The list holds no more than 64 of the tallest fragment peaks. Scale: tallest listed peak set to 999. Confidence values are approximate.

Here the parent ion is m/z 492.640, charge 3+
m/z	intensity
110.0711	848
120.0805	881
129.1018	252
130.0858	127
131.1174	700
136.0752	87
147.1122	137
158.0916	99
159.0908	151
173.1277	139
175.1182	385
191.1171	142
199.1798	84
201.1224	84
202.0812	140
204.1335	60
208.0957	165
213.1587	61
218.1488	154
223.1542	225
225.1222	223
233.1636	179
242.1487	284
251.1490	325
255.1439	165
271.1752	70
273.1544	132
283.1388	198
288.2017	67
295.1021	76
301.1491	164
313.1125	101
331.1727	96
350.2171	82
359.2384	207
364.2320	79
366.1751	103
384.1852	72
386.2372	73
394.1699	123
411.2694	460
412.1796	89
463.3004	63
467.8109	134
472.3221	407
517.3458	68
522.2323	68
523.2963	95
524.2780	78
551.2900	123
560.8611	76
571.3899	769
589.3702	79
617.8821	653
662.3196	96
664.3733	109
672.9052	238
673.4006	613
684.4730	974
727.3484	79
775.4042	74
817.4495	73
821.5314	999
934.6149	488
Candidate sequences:
#1 IQGGSVLHLVLALR - confident
PTMs: none | Calculated mass: 1474.8984 Da | Intensity explained: 64% | From protein: Ubiquitin-like protein NEDD8 (NEDD8, A0A671XF28) | Position in protein: 61-74 | Species: Sparus aurata | Observed mass: 1474.898 Da
Fragment assignments: 110.0711 is imm. H, 158.0916 is y1-NH3, 175.1182 is y1, 202.0812 is GGS internal, 213.1587 is VL internal, 223.1542 is LH-CO internal, 225.1222 is b2-NH3, 242.1487 is b2, 251.1490 is LH internal, 271.1752 is a3, 288.2017 is y2, 301.1491 is GGSV internal, 350.2171 is VLH internal, 359.2384 is y3, 364.2320 is LHL internal, 411.2694 is y7++, 463.3004 is VLHL internal, 467.8109 is y8++, 472.3221 is y4, 517.3458 is y9++, 524.2780 is b6-H2O, 560.8611 is y10++, 571.3899 is y5, 589.3702 is y11++, 617.8821 is y12++, 672.9052 is y13-H2O++, 673.4006 is y13-NH3++, 684.4730 is y6, 775.4042 is b8-NH3, 821.5314 is y7, 934.6149 is y8

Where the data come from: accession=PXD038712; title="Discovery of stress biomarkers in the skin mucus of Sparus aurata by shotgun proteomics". The sample was taken from Sparus aurata. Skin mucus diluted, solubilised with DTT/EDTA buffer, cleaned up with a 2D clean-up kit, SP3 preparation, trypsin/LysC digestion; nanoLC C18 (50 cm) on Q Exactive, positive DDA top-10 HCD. The sample: material: skin mucus; treatment: hypoxia. Cleaved with trypsin. Recorded on Q Exactive.